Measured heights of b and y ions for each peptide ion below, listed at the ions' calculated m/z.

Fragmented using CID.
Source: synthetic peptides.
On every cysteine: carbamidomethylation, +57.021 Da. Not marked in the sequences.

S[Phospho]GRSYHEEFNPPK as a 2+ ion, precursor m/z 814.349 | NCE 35
<peaks>
{244.166, 3%} (y2)
{341.218, 65%} (y3)
{381.128, 7%} (b3)
{455.261, 10%} (y4)
{468.160, 4%} (b4)
{499.241, 2%} (y8++)
{513.688, 1%} (b8++)
{580.772, 2%} (y9++)
{587.222, 1%} (b9++)
{602.330, 15%} (y5)
{624.288, 3%} (y10++)
{631.224, 3%} (b5)
{644.243, 19%} (b10++)
{692.770, 17%} (b11++)
{702.339, 19%} (y11++)
{731.372, 100%} (y6)
{741.296, 3%} (b12++)
{768.282, 10%} (b6)
{860.415, 8%} (y7)
{897.325, 8%} (b7)
{997.474, 10%} (y8)
{1026.368, 9%} (b8)
{1160.537, 8%} (y9)
{1173.436, 9%} (b9)
{1247.569, 19%} (y10)
{1287.479, 50%} (b10)
{1384.532, 3%} (b11)
</peaks>

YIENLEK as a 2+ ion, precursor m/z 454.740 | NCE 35
<peaks>
{147.113, 29%} (y1)
{252.145, 2%} (y4++)
{276.155, 24%} (y2)
{277.155, 23%} (b2)
{316.666, 10%} (y5++)
{373.208, 6%} (y6++)
{389.239, 10%} (y3)
{406.197, 85%} (b3)
{503.282, 57%} (y4)
{520.240, 2%} (b4)
{632.325, 100%} (y5)
{633.324, 28%} (b5)
{745.409, 9%} (y6)
{762.367, 33%} (b6)
</peaks>

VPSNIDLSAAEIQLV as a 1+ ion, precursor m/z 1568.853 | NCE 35
<peaks>
{626.314, 9%} (b6)
{739.398, 17%} (b7)
{826.430, 4%} (b8)
{830.462, 3%} (y8)
{897.468, 7%} (b9)
{943.546, 6%} (y9)
{968.505, 13%} (b10)
{1097.547, 31%} (b11)
{1171.657, 1%} (y11)
{1210.631, 69%} (b12)
{1285.700, 4%} (y12)
{1338.690, 60%} (b13)
{1451.774, 100%} (b14)
{1469.785, 9%} (y14)
</peaks>

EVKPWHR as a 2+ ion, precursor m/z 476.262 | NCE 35
<peaks>
{175.119, 25%} (y1)
{229.118, 12%} (b2)
{362.206, 38%} (y5++)
{411.740, 50%} (y6++)
{454.266, 25%} (b4)
{595.310, 100%} (y4)
{723.405, 25%} (y5)
</peaks>

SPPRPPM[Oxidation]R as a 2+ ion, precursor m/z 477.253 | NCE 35
<peaks>
{175.119, 44%} (y1)
{185.092, 24%} (b2)
{282.145, 3%} (b3)
{385.211, 98%} (y6++)
{390.197, 2%} (b7++)
{419.207, 5%} (y3)
{433.737, 27%} (y7++)
{438.246, 100%} (b4)
{516.260, 81%} (y4)
{535.299, 3%} (b5)
{632.352, 2%} (b6)
{672.361, 24%} (y5)
{769.414, 14%} (y6)
{779.387, 76%} (b7)
</peaks>

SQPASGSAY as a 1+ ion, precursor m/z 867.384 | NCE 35
<peaks>
{384.188, 2%} (b4)
{471.220, 6%} (b5)
{484.204, 4%} (y5)
{528.241, 2%} (b6)
{615.273, 8%} (b7)
{652.294, 100%} (y7)
{686.310, 24%} (b8)
</peaks>

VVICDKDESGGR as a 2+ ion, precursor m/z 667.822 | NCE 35
<peaks>
{199.144, 3%} (b2)
{289.162, 1%} (y3)
{312.228, 2%} (b3)
{376.194, 10%} (y4)
{505.237, 20%} (y5)
{512.212, 27%} (y9++)
{523.745, 2%} (b9++)
{568.754, 100%} (y10++)
{587.286, 4%} (b5)
{618.288, 15%} (y11++)
{620.263, 16%} (y6)
{715.381, 1%} (b6)
{748.358, 19%} (y7)
{830.408, 12%} (b7)
{863.385, 21%} (y8)
{959.450, 6%} (b8)
{1023.416, 24%} (y9)
{1136.500, 18%} (y10)
</peaks>

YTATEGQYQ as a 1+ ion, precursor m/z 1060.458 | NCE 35
<peaks>
{310.140, 1%} (y2)
{437.203, 3%} (b4)
{438.198, 3%} (y3)
{495.220, 9%} (y4)
{566.246, 14%} (b5)
{623.267, 9%} (b6)
{624.262, 13%} (y5)
{725.310, 29%} (y6)
{751.326, 57%} (b7)
{796.347, 26%} (y7)
{897.395, 19%} (y8)
{914.389, 100%} (b8)
</peaks>

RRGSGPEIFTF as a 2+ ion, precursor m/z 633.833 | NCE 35
<peaks>
{257.646, 2%} (b5++)
{267.134, 14%} (y2)
{306.172, 8%} (b6++)
{313.210, 9%} (b2)
{370.694, 100%} (b7++)
{414.202, 3%} (y3)
{427.236, 20%} (b8++)
{457.263, 2%} (b4)
{500.770, 43%} (b9++)
{514.284, 4%} (b5)
{527.286, 2%} (y4)
{551.294, 45%} (b10++)
{611.337, 9%} (b6)
{740.380, 7%} (b7)
{753.382, 3%} (y6)
{810.403, 2%} (y7)
{853.464, 3%} (b8)
{954.457, 4%} (y9)
{1000.532, 2%} (b9)
{1101.580, 2%} (b10)
{1110.558, 3%} (y10)
</peaks>

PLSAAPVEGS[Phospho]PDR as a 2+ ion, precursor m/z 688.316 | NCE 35
<peaks>
{211.144, 5%} (b2)
{290.146, 1%} (y2)
{298.176, 17%} (b3)
{369.213, 9%} (b4)
{370.634, 5%} (y6++)
{387.199, 12%} (y3)
{420.168, 2%} (y7++)
{440.250, 47%} (b5)
{468.695, 7%} (y8++)
{504.213, 5%} (y9++)
{537.303, 4%} (b6)
{539.732, 14%} (y10++)
{554.197, 3%} (y4)
{583.248, 5%} (y11++)
{611.219, 12%} (y5)
{636.372, 8%} (b7)
{639.790, 79%} (y12++)
{740.261, 5%} (y6)
{765.414, 7%} (b8)
{822.436, 3%} (b9)
{839.329, 15%} (y7)
{936.382, 100%} (y8)
{989.434, 2%} (b10)
{1007.419, 20%} (y9)
{1078.456, 5%} (y10)
{1086.487, 1%} (b11)
{1165.489, 25%} (y11)
{1201.514, 5%} (b12)
</peaks>

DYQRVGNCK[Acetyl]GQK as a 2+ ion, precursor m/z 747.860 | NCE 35
<peaks>
{332.193, 8%} (y3)
{388.690, 2%} (y6++)
{407.156, 2%} (b3)
{502.298, 7%} (y4)
{544.785, 3%} (y9++)
{563.257, 13%} (b4)
{582.267, 2%} (b9++)
{608.814, 6%} (y10++)
{610.777, 2%} (b10++)
{662.329, 17%} (y5)
{674.807, 2%} (b11++)
{690.346, 100%} (y11++)
{719.347, 11%} (b6)
{776.372, 3%} (y6)
{833.393, 27%} (y7)
{932.462, 9%} (y8)
{993.421, 6%} (b8)
{1088.563, 7%} (y9)
{1163.526, 20%} (b9)
{1216.621, 2%} (y10)
{1220.548, 11%} (b10)
{1348.606, 14%} (b11)
</peaks>

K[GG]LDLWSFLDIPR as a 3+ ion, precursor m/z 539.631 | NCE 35
<peaks>
{272.172, 18%} (y2)
{307.187, 8%} (y5++)
{356.229, 7%} (b2)
{380.721, 18%} (y6++)
{385.256, 16%} (y3)
{385.713, 11%} (b5++)
{424.237, 10%} (y7++)
{429.229, 12%} (b6++)
{471.256, 6%} (b3)
{500.283, 100%} (y4)
{502.764, 29%} (b7++)
{517.277, 15%} (y8++)
{559.306, 91%} (b8++)
{573.819, 1%} (y9++)
{584.340, 5%} (b4)
{613.367, 35%} (y5)
{616.819, 27%} (b9++)
{631.332, 3%} (y10++)
{673.361, 27%} (b10++)
{687.874, 2%} (y11++)
{760.435, 6%} (y6)
{770.420, 6%} (b5)
{847.467, 5%} (y7)
{857.452, 8%} (b6)
{1004.520, 8%} (b7)
</peaks>